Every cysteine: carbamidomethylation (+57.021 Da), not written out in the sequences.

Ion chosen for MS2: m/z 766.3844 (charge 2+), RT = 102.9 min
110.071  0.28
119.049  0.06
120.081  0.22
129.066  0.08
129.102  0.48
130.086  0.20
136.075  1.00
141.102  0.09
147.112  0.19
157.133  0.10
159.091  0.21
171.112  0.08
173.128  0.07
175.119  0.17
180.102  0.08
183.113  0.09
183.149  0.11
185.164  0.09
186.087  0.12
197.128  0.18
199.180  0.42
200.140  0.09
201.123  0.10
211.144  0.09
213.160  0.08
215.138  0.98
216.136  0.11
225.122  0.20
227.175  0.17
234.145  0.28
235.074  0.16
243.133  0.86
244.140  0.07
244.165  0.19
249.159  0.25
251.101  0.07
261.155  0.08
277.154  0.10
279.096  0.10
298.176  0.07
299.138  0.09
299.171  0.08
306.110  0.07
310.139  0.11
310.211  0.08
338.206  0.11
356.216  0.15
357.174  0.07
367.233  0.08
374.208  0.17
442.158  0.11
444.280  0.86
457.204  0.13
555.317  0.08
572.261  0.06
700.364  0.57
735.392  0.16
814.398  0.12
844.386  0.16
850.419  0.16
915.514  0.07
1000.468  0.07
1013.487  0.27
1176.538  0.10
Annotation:
147.112: y1 +K
244.165: y2 +P
700.364: y6
227.175: b2 +II
374.208: b3 +M[Oxidation]
129.102: y1-H2O
130.086: y1-NH3
310.211: b3-CH4SO
199.180: a2
120.081: Imm-F
159.091: Imm-W
Rank 1: IIM[Oxidation]SAWNPPDFPK
Confidence: 0.99
Competing matches: none
Chemical formula: C72H106N16O19S
Precursor mass error: +0.1 ppm
Matched intensity: 23%
Bonds covered: 5 of 12
Residues the ladder does not order: S4-N7, P8-F11

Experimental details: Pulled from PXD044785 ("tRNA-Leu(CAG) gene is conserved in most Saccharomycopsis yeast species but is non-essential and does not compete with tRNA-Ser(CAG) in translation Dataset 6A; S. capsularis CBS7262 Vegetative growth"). The sample originates from Saccharomycopsis capsularis. Experimental condition: strain: CBS7262; material: cells; time: vegetative growth, 3 days; medium: YPD agar. Protein cleavage by trypsin. The peptide ions were fragmented by HCD; the mass spectrometer was Q Exactive.